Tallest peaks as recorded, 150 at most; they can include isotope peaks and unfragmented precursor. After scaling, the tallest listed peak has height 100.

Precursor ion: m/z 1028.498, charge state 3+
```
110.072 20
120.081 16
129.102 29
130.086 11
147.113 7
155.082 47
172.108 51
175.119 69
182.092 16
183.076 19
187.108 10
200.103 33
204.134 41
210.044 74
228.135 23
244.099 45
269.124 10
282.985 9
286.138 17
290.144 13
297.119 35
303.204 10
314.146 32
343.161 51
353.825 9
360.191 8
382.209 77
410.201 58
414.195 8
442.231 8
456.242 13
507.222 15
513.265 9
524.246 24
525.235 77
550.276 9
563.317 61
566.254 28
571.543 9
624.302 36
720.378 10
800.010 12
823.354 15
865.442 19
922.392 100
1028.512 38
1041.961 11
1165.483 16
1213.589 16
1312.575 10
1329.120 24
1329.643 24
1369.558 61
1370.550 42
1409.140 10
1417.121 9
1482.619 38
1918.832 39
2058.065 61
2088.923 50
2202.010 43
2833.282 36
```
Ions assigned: 175.119 -> y1, 290.144 -> y2, 566.254 -> y4, 922.392 -> y8, 1165.483 -> y10, 1369.558 -> y12, 1482.619 -> y13, 1918.832 -> y18, 2088.923 -> y20, 2202.010 -> y21, 1329.120 -> y25(2+), 200.103 -> b2, 314.146 -> b4, 1213.589 -> y23-NH3(2+), 182.092 -> b2-H2O, 183.076 -> b2-NH3, 297.119 -> b4-NH3, 410.201 -> b5-NH3, 524.246 -> b6-H2O, 525.235 -> b6-NH3, 624.302 -> b7-NH3, 865.442 -> b9-NH3, 172.108 -> a2, 155.082 -> internal PG, 228.135 -> internal VQ, 286.138 -> internal GID, 343.161 -> internal DVQ, 456.242 -> internal IDVQ, 110.072 -> imm. H, 120.081 -> imm. F, 1370.550 -> y12+i
Candidates:
#1 QAGGIDVQILGIGANGHIGFNEPGSDFEDR: 0.90
PTMs: none
Molecular formula: C133H203N39O46
Theoretical neutral mass: 3082.4744 Da
Intensity explained: 62%
Bond coverage: 13 of 29
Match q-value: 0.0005
Order not fixed by the main ion series: Q1-A2, D6-I9, G11-I12, G13-H17, G19-F20, N21-E22, P23-D26, F27-E28

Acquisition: The sample is from Bacillus subtilis subsp. subtilis str. 168. Experimental condition: strain: 168. Enzyme used for proteolysis: trypsin. Instrument for these spectra: Q Exactive.